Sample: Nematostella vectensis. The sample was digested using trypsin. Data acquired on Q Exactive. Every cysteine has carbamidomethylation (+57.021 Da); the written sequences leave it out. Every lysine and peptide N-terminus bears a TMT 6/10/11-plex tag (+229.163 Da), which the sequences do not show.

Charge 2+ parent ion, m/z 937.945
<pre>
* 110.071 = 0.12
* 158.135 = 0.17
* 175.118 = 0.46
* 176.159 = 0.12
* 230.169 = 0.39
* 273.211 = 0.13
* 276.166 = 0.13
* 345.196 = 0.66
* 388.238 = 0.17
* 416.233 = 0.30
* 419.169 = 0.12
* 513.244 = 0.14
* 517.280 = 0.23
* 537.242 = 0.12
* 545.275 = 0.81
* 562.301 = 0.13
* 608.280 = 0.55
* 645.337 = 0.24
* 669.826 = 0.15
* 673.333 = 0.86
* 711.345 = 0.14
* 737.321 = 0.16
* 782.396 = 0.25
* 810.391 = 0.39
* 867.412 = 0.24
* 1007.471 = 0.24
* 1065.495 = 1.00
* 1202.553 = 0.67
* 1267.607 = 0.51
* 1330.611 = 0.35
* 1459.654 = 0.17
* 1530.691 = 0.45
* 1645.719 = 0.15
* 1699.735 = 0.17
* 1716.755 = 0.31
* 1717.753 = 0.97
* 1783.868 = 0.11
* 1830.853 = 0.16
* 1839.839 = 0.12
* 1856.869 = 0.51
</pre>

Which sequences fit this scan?
DAEQHGASLEATCTR (confidence 99%)

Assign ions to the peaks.
mz,ion
1065.495,y10
673.333,b4
545.275,b3
1202.553,y11
345.196,b1
608.280,y5
1267.607,b10
175.118,y1
1530.691,y14
230.169,intact tag
810.391,b5
1330.611,y12
416.233,b2
782.396,a5
1007.471,b8-H2O
867.412,b6
645.337,a4
517.280,a3
388.238,a2
1459.654,y13
737.321,y6
669.826,b11++
513.244,b8++
711.345,b12-H2O++
276.166,y2
537.242,y4
110.071,immonium H
419.169,y3-NH3